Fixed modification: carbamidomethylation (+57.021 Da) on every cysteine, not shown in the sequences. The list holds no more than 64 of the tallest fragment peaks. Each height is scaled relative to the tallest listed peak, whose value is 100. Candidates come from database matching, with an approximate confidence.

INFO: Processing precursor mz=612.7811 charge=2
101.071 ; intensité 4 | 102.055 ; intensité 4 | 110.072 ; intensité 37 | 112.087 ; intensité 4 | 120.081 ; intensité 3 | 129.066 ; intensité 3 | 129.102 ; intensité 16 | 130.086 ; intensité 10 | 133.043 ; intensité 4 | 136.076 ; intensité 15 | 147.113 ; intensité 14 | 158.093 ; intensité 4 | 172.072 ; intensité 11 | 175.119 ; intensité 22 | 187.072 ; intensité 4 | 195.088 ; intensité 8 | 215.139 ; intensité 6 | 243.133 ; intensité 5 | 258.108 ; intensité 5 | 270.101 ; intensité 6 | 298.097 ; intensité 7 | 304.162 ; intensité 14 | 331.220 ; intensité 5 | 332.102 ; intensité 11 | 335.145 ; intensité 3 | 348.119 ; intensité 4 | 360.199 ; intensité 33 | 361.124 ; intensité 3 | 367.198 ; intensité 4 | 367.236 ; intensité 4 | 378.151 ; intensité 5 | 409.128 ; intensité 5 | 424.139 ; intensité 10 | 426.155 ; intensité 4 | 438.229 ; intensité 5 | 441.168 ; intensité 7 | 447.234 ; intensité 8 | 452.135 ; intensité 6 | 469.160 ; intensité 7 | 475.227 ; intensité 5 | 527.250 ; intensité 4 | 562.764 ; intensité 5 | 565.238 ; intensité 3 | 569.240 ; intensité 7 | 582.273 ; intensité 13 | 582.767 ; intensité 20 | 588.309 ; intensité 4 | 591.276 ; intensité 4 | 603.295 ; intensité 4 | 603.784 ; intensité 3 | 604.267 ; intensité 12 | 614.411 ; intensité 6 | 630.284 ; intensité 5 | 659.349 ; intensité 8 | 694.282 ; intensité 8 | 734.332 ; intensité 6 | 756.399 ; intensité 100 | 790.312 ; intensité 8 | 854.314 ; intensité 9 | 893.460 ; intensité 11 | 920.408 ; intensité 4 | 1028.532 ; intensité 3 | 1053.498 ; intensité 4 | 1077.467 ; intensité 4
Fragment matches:
756.40 y7
110.07 imm(H)
360.20 y3
175.12 y1
604.27 parent-NH3++
893.46 y8
332.10 b2
172.07 b1
447.23 y8++
659.35 y6
469.16 b3
441.17 a3
298.10 int(CH)
270.10 int(CH-CO)
452.14 b3-NH3
475.23 y4
438.23 y8-H2O++
1053.50 y9
588.31 y5
101.07 imm(Q)
527.25 y9++
133.04 imm(C(cam))
112.09 imm(R-NH3)
158.09 y1-NH3
Sequence: [+43.0058]-QCHPALDGQR - near certain
PTMs: carbamylation on the N-terminus
Chemical formula: C48H77N19O17S
Calculated monoisotopic mass: 1223.5466 Da
Precursor error: +0.9 ppm
Explained intensity: 55%
Backbone bonds with an ion: 8 of 9
Protein match: Insulin-like growth factor-binding protein 4 (IGFBP4, P22692)
Protein positions: 214-223
Measured neutral mass: 1223.548 Da
Order not shown by the fragments: G8-Q9

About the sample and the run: The sample derives from Homo sapiens. The sample: material: cell line; strain: KURAMOCHI. Proteins were cut into peptides with trypsin. Fragmentation = HCD.